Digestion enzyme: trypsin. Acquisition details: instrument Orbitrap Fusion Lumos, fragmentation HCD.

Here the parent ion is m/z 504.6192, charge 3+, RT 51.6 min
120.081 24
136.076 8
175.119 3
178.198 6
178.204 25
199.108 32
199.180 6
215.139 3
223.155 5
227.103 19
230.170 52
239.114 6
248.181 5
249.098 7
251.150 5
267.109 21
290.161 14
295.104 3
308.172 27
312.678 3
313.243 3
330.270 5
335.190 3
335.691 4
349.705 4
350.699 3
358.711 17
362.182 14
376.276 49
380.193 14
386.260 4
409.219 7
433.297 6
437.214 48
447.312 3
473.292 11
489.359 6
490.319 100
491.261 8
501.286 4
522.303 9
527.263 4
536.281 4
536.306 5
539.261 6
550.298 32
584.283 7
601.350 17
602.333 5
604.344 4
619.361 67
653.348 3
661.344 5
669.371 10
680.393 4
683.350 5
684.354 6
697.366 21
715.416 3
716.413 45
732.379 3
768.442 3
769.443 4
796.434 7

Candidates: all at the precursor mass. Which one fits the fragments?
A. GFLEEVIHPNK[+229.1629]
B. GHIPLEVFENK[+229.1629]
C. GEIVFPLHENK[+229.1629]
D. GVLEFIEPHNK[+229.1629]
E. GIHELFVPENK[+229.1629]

Selected: E, GIHELFVPENK[+229.1629].

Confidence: almost certain
Annotation: y2 at 490.32; y3 at 619.36; tag ion at 230.17; y1 at 376.28; b4 at 437.21; y4 at 716.41; PE-CO internal at 199.11; b5 at 550.30; b3 at 308.17; imm. F at 120.08; HE internal at 267.11; b6 at 697.37; PE internal at 227.10; y3-H2O at 601.35; y4²⁺ at 358.71; b3-H2O at 290.16; IHE-H2O internal at 362.18; IHE internal at 380.19; y2-NH3 at 473.29; a6 at 669.37; a5 at 522.30; HE-H2O internal at 249.10; a4 at 409.22; b7 at 796.43; HE-CO internal at 239.11; IH internal at 251.15; y3-NH3 at 602.33; IH-CO internal at 223.16; y4-H2O²⁺ at 349.71; HELF internal at 527.26; a7 at 768.44